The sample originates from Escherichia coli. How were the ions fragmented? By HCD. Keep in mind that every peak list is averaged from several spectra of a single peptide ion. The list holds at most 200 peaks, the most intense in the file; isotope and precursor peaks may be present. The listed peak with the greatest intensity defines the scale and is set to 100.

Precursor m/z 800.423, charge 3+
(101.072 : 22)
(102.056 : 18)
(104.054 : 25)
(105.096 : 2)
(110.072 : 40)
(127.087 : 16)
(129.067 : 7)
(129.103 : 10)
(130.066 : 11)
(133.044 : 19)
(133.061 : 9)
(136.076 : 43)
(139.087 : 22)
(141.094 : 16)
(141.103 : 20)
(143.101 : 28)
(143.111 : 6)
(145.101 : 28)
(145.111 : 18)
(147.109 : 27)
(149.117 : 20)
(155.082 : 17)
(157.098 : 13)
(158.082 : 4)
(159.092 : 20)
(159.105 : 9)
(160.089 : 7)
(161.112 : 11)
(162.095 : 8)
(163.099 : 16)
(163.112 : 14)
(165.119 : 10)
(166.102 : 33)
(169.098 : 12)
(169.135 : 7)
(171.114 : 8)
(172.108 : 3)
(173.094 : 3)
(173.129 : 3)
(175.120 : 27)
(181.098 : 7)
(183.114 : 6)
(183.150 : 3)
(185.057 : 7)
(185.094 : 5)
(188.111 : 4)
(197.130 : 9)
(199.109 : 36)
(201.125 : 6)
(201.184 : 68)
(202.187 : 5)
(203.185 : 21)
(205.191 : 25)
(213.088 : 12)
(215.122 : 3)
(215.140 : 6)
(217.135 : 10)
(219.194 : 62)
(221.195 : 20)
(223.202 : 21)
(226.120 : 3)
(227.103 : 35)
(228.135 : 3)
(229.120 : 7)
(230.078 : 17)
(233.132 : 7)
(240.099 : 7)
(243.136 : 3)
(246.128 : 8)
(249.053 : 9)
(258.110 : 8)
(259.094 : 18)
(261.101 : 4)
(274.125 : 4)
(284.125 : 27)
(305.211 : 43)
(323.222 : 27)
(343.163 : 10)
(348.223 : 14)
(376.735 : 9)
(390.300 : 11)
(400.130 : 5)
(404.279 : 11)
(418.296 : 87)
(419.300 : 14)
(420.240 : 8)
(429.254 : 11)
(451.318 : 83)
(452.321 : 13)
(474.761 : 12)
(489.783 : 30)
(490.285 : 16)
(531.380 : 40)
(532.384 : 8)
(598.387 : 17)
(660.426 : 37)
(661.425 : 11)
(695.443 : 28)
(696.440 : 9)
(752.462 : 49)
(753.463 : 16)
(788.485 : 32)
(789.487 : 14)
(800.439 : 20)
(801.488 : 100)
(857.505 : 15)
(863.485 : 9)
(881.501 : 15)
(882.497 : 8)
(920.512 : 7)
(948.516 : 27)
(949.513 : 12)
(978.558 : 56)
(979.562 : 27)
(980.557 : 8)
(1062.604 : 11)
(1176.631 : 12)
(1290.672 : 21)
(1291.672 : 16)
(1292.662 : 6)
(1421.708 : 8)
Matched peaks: [(451.318, "y1 +K(+304.21)"), (598.387, "y2 +F"), (695.443, "y3 +P"), (348.223, "y3^2"), (752.462, "y4 +G"), (376.735, "y4^2"), (881.501, "y5 +E"), (978.558, "y6 +P"), (489.783, "y6^2"), (418.296, "b1 +(+304.21)-I"), (531.380, "b2 +L"), (660.426, "b3 +E"), (788.485, "b4 +Q"), (948.516, "b5 +C(+57.02)"), (1176.631, "b7 +LN(+0.98)"), (1290.672, "b8 +N"), (1421.708, "b9 +M"), (863.485, "y5-H2O"), (390.300, "a1"), (920.512, "a5"), (284.125, "int PEG"), (343.163, "int LN(+0.98)N"), (101.072, "Q immonium"), (102.056, "E immonium"), (104.054, "M immonium"), (133.044, "C(cam) immonium"), (305.211, "whole tag"), (419.300, "b1 iso1"), (452.321, "y1 iso1"), (490.285, "y6^2 iso1"), (532.384, "b2 iso1"), (661.425, "b3 iso1"), (696.440, "y3 iso1"), (753.463, "y4 iso1"), (789.487, "b4 iso1"), (882.497, "y5 iso1"), (949.513, "b5 iso1"), (979.562, "y6 iso1"), (980.557, "y6 iso2"), (1291.672, "b8 iso1"), (1292.662, "b8 iso2")]
Peptide matches:
1. (+304.21)-ILEQC(+57.02)LN(+0.98)NMPEGPFK(+304.21) (0.90)
2. (+304.21)-ILEQC(+57.02)LNN(+0.98)MPEGPFK(+304.21) (0.05)
Localization is not certain.
Mods: an iTRAQ 8-plex tag on the N-terminus, carbamidomethylation on C5, deamidation on N7 and an iTRAQ 8-plex tag on K15
Calculated monoisotopic mass: 2398.2486 Da
Matched intensity: 43%
Backbone bonds with an ion: 13 of 14
Protein match: NADH-quinone oxidoreductase subunit C/D (nuoC, P33599)
Residues: 476-490
Order taken from the database: L6-N7